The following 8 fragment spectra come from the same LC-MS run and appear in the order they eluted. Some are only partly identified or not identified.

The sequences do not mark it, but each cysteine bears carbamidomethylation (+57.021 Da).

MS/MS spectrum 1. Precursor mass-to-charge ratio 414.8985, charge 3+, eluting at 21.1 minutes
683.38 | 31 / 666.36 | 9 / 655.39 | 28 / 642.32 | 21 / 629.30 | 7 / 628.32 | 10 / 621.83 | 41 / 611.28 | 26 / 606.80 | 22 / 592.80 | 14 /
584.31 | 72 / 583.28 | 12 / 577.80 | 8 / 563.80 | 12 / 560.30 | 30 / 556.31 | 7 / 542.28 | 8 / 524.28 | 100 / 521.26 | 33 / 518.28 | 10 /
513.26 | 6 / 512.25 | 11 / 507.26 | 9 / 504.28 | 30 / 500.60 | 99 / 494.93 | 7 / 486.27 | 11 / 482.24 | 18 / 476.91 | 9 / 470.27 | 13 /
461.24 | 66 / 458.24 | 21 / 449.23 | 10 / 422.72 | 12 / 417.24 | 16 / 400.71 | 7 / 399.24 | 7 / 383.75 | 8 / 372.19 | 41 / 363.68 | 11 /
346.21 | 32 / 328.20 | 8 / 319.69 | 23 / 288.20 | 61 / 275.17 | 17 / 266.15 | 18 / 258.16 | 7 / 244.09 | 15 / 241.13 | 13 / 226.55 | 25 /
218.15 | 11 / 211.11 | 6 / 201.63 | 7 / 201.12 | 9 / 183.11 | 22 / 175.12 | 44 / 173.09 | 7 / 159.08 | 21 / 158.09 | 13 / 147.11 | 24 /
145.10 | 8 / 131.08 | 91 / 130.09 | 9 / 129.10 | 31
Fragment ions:
129.10 y1-H2O
130.09 y1-NH3
147.11 y1
201.12 y2-NH3
218.15 y2
244.09 DAG internal
275.17 y3
328.20 y4-H2O
346.21 y4
399.24 b3
461.24 y5
470.27 b4
560.30 y6
584.31 b5
655.39 a6
666.36 b6-NH3
683.38 b6
Possible peptides:
1. LREANVVDAGAK - 0.99
Formula: C52H91N17O18 | Precursor error: +0.7 ppm | Protein: DAK2 domain fusion protein YloV (Ferpe_0055, H9U9M4) | Taxon: Fervidobacterium pennivorans | Stretches of unproven order: L1-E3

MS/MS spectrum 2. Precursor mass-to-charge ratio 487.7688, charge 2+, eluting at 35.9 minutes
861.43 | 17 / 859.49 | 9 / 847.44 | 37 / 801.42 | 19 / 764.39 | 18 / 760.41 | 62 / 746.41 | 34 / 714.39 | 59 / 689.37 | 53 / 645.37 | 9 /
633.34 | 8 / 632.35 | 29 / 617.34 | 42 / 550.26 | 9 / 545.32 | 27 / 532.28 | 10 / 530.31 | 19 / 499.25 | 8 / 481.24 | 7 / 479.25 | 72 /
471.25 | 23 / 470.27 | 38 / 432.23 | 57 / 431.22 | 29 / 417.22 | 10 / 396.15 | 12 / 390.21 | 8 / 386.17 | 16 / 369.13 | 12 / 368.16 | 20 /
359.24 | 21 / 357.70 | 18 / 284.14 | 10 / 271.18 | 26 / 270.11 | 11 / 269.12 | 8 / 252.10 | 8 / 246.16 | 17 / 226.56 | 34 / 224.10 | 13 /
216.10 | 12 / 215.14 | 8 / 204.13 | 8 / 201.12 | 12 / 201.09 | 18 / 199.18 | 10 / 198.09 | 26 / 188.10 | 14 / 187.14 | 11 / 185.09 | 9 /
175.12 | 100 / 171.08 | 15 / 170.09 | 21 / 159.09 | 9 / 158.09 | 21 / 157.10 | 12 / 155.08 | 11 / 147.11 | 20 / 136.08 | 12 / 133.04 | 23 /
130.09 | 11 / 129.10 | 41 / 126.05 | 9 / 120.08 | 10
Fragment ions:
120.08 imm(F)
129.10 y1-H2O
130.09 y1-NH3
147.11 y1
431.22 y7 2+
479.25 p-NH3 2+
632.35 y5-H2O
764.39 y6
861.43 y7
Possible peptides:
1. LPNQEFVK - 0.90
Formula: C45H71N11O13 | Precursor error: -0.2 ppm | Protein: GGDEF domain-containing protein (Ferpe_0755, H9UBI0) | Taxon: Fervidobacterium pennivorans | Stretches of unproven order: N3-V7

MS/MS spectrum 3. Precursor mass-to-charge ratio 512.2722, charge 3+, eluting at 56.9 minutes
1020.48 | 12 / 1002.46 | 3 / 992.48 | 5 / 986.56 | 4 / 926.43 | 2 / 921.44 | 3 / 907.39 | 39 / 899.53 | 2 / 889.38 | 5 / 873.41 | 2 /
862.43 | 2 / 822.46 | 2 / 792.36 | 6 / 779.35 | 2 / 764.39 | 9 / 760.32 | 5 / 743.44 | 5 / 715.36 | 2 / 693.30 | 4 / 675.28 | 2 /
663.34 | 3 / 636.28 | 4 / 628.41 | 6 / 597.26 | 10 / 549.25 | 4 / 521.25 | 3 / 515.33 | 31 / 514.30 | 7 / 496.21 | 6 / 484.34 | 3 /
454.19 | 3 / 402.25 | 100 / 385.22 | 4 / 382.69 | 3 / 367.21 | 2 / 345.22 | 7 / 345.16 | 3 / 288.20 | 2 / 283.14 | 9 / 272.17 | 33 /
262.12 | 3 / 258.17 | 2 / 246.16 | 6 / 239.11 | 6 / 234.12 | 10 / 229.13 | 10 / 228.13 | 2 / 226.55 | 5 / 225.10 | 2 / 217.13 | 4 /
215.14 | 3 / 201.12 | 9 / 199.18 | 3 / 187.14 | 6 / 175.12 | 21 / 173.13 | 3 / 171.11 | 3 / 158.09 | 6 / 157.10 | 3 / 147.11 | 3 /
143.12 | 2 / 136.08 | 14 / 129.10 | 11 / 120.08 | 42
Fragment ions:
120.08 imm(F)
129.10 GV-CO internal
136.08 imm(Y)
143.12 IG-CO internal
157.10 GV internal
158.09 y1-NH3
171.11 IG internal
175.12 y1
225.10 HS internal
228.13 GVA internal
229.13 y2-NH3
239.11 TH internal
246.16 y2
258.17 y5 2+
283.14 a2
345.22 y3
385.22 y4-NH3
402.25 y4
515.33 y5
521.25 a4
549.25 b4
628.41 y6
636.28 b5
693.30 b6
743.44 y7
792.36 b7
889.38 b8-H2O
899.53 y9
907.39 b8
986.56 y10
992.48 a9
1002.46 b9-H2O
1020.48 b9
Possible peptides:
1. FYTHSGVDLIGVAR - 0.99
Formula: C70H107N19O20 | Precursor error: +0.5 ppm | Protein: Membrane carboxypeptidase (Penicillin-binding protein) (Ferpe_1140, H9UCJ8) | Taxon: Fervidobacterium pennivorans | Stretches of unproven order: F1-H4

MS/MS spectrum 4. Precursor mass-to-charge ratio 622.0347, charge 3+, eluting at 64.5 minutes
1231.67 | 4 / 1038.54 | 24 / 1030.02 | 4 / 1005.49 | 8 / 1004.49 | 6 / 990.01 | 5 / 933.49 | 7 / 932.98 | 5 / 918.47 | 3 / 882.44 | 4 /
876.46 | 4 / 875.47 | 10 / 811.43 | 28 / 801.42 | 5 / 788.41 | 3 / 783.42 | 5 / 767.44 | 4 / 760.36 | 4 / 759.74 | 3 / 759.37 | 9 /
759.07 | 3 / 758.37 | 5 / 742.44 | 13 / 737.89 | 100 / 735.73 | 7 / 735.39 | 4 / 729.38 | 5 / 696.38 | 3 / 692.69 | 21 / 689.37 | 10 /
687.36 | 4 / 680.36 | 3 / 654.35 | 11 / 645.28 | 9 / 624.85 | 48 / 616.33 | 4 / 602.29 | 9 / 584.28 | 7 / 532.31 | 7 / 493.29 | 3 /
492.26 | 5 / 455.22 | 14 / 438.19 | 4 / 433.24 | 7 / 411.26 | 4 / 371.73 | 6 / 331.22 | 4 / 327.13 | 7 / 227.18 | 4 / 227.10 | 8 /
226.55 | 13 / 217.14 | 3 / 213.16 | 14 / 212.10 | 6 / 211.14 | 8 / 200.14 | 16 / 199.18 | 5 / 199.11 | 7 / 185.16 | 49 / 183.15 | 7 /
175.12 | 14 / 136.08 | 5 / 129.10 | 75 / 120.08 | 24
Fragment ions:
129.10 y1-H2O
371.73 y7 2+
433.24 y4
532.31 y5
742.44 y7
Possible peptides:
1. KIPLLSPASTNPLVTQGK - 0.60

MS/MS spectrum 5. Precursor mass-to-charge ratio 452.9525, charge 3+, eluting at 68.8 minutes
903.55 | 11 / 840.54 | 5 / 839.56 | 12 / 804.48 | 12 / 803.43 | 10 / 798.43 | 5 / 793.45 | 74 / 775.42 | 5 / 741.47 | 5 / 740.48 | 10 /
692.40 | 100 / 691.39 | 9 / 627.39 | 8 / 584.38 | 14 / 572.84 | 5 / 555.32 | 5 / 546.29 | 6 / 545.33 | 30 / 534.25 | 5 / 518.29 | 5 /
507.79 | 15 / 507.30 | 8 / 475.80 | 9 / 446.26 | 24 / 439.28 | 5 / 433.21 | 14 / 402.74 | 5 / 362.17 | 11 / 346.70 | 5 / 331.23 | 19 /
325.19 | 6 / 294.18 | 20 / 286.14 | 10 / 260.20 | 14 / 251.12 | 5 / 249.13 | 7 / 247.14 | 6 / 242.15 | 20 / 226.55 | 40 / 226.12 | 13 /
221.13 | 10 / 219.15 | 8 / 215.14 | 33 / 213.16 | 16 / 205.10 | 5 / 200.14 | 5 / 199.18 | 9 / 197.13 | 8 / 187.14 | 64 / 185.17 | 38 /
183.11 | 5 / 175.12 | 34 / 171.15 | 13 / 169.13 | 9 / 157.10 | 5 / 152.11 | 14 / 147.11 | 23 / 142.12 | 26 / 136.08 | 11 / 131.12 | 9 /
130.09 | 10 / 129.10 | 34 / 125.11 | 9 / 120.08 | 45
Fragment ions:
175.12 y1
185.17 a2
200.14 y3-NH3 2+
213.16 b2
402.74 y6 2+
507.79 y8-NH3 2+
572.84 y9 2+
627.39 y5-CH4SO
691.39 y5
740.48 y6-CH4SO
804.48 y6
903.55 y7
Possible peptides:
1. VLLQVLM[Oxidation]QLKR - 0.90
Formula: C61H113N17O15S | Precursor error: +2.5 ppm | Protein: Oligopeptide/dipeptide ABC transporter, ATP-binding protein (Ferpe_0406, H9UAK3) | Taxon: Fervidobacterium pennivorans | Stretches of unproven order: V1-L2, L3-Q4, M7-K10

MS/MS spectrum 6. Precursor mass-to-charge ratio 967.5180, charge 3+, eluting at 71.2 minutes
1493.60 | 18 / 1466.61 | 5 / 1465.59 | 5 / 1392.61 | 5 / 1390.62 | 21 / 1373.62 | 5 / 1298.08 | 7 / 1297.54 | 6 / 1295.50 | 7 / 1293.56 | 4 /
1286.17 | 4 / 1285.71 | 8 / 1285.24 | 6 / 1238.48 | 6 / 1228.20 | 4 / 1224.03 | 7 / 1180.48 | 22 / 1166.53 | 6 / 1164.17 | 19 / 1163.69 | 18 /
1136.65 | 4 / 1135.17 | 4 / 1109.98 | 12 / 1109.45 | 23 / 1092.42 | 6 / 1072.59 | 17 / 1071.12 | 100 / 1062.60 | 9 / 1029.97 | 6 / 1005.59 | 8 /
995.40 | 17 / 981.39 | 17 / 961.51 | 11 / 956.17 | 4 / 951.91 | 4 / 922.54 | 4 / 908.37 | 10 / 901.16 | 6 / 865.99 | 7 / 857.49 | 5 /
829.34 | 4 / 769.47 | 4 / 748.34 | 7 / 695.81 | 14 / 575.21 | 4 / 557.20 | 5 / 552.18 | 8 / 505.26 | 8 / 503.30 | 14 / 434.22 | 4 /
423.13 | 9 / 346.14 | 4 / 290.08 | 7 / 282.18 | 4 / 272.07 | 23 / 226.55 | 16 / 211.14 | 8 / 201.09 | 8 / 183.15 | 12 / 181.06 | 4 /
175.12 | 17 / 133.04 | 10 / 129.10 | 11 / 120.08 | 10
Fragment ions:
175.12 y1
201.09 b2
503.30 y8 2+
557.20 b5-H2O
575.21 b5
769.47 y6
865.99 y16 2+
922.54 y17 2+
961.51 p-H2O 3+
1005.59 y8
1062.60 y20-NH3 2+
1071.12 y20 2+
1135.17 y21 2+
1163.69 y22 2+
1228.20 y23 2+
Possible peptides:
1. EAMNEGKPLSIGLLANAADVHPELVRR - 0.90
Formula: C125H210N38O39S | Precursor error: -0.6 ppm | Protein: Urocanate hydratase (hutU, H9UEG2) | Taxon: Fervidobacterium pennivorans | Stretches of unproven order: E1-A2, M3-N4, P8-S10, G12-D19, V20-H21, P22-R26

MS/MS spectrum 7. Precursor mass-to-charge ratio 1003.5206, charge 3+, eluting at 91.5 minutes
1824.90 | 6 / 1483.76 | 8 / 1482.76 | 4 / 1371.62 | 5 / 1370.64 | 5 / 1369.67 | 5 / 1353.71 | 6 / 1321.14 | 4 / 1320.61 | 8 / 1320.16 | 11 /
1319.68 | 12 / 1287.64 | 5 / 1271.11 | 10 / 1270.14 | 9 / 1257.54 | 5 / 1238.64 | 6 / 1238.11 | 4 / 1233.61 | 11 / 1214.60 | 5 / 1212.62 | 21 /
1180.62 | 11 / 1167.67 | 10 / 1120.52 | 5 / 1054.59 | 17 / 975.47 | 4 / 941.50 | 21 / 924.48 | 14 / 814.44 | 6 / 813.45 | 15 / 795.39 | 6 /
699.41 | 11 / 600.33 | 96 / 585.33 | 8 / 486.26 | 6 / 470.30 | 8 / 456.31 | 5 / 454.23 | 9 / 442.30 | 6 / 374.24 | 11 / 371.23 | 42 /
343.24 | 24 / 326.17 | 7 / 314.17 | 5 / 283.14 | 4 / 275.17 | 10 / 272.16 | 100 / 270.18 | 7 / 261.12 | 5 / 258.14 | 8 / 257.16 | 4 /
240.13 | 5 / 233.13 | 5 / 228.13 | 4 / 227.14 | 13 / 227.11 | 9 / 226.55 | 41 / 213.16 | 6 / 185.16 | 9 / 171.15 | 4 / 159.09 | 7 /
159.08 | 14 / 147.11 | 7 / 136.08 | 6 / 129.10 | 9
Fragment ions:
129.10 y1-H2O
136.08 imm(Y)
147.11 y1
159.08 b2
159.09 imm(W)
185.16 LV-CO internal
213.16 LV internal
227.11 PE internal
228.13 VQ internal
257.16 y2-H2O
258.14 y2-NH3
270.18 GLV internal
272.16 b3
275.17 y2
343.24 a4
371.23 b4
374.24 y3
442.30 a5
454.23 PEVQ internal
470.30 b5
486.26 y4-NH3
585.33 b6
600.33 y5
699.41 y6
813.45 y7
924.48 y8-NH3
941.50 y8
1054.59 y9
1167.67 y10
1180.62 y20-CH4SO 2+
1212.62 y20 2+
1233.61 b12-H2O
1270.14 y21 2+
Possible peptides:
1. TGLVVDPYFSATKM[Oxidation]EWLIQNVPEVQK - 0.99
Formula: C138H214N32O41S | Precursor error: +1.2 ppm | Protein: ATP:glycerol 3-phosphotransferase (Ferpe_0208, H9UA16) | Taxon: Fervidobacterium pennivorans | Stretches of unproven order: T1-G2, P7-W16, P22-E23

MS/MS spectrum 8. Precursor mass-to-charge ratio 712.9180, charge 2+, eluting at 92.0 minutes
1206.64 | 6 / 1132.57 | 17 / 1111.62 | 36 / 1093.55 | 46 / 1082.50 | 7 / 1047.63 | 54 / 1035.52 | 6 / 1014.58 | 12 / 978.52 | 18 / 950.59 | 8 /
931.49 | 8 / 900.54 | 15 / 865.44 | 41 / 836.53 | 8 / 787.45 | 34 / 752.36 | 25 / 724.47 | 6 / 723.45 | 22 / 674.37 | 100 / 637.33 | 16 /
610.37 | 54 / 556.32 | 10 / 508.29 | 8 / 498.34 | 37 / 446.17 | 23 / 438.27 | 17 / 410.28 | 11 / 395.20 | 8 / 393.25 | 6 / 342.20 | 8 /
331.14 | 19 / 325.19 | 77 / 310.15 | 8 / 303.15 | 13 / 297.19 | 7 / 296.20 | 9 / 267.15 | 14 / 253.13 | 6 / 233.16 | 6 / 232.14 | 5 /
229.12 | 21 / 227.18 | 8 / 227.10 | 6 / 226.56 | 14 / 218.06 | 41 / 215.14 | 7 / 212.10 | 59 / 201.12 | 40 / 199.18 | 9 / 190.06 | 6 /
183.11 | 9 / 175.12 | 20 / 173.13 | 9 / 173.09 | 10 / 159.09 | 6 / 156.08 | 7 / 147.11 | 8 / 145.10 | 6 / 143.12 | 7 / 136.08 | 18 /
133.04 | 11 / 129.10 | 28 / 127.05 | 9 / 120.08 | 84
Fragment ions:
173.13 a2
175.12 y1
183.11 b2-H2O
201.12 b2
296.20 b3-H2O
325.19 IPN internal
393.25 b4-H2O
438.27 IPNI internal
556.32 y10 2+
610.37 y6-CH4SO
674.37 y6
723.45 y7-CH4SO
787.45 y7
836.53 y8-CH4SO
900.54 y8
1014.58 y9
1047.63 y10-CH4SO
1111.62 y10
Possible peptides:
1. ISIPNILPAIAM[Oxidation]R - 0.99
Formula: C64H113N17O17S | Precursor error: -0.5 ppm | Protein: Lon protease (lon, H9UA14) | Taxon: Fervidobacterium pennivorans | Stretches of unproven order: I1-S2, P8-M12
Likely also present: CGIDIIDEIYGR/2 at m/z 712.35, with b2 218.06, y2 232.14, b3 331.14, y3 395.20, b4 446.17, y4 508.29, y5 637.33, y6 752.36, y7 865.44, y8 978.52, y9 1093.55, y10 1206.64

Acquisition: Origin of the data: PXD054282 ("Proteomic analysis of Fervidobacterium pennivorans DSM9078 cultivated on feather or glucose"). Organism(s): Fervidobacterium pennivorans DSM 9078. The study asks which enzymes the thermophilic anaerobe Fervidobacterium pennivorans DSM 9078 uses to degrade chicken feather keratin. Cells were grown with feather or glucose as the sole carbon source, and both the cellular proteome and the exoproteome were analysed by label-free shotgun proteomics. Sample conditions: strain: DSM 9078; genome: CP003260. Cleaved with trypsin. Spectrometer: Orbitrap Exploris 480.